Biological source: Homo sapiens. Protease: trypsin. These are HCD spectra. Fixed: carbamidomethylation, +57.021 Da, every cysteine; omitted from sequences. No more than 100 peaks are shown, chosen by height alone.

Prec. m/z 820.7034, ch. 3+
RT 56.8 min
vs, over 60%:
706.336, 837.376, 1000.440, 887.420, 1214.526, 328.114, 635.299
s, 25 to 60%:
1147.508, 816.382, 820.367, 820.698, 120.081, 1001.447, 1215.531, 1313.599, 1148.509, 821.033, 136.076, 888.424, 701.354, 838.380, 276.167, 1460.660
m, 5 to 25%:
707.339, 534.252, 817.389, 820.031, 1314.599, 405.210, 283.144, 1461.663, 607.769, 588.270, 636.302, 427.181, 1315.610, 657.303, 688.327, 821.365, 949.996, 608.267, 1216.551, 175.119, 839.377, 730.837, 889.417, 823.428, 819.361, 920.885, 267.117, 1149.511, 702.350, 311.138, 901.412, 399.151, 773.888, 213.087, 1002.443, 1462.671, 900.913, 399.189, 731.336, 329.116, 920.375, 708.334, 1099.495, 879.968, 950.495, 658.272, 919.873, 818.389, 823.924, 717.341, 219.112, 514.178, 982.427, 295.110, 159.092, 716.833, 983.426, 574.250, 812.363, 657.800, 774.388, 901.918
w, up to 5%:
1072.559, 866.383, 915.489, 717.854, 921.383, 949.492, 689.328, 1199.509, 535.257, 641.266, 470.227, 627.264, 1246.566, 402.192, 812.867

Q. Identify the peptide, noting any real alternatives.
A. RMNWIDAPDDVFYMATEETR (very high, 99%)

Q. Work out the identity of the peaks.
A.
175.119 y1
276.167 y2
405.210 y3
534.252 y4
635.299 y5
706.336 y6
837.376 y7
1000.440 y8
1147.508 y9
1246.566 y10
402.192 b3
588.270 b4
701.354 b5
816.382 b6
887.420 b7
1099.495 b9
1214.526 b10
607.769 b10(2+)
1313.599 b11
657.303 b11(2+)
1460.660 b12
730.837 b12(2+)
812.363 b13(2+)
688.327 y6-H2O
982.427 y8-H2O
820.698 precursor(3+)
213.087 int(PD)
267.117 int(YM-CO)
283.144 int(FY-CO)
295.110 int(YM)
311.138 int(FY)
328.114 int(PDD)
399.151 int(DAPD)
427.181 int(PDDV)
574.250 int(PDDVF)
120.081 imm. F
136.076 imm. Y
159.092 imm. W
329.116 int(PDD) 13C
535.257 y4 13C
608.267 b10(2+) 13C
636.302 y5 13C
657.800 b11(2+) 13C
689.328 y6-H2O 13C
707.339 y6 13C
731.336 b12(2+) 13C
812.867 b13(2+) 13C
817.389 b6 13C
818.389 b6 13C2
821.033 precursor(3+) 13C
821.365 precursor(3+) 13C2
838.380 y7 13C
839.377 y7 13C2
888.424 b7 13C
983.426 y8-H2O 13C
1001.447 y8 13C
1002.443 y8 13C2
1148.509 y9 13C
1149.511 y9 13C2
1215.531 b10 13C
1314.599 b11 13C
1315.610 b11 13C2
1461.663 b12 13C
1462.671 b12 13C2

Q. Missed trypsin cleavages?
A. No cut occurred after R1, so the count is 1.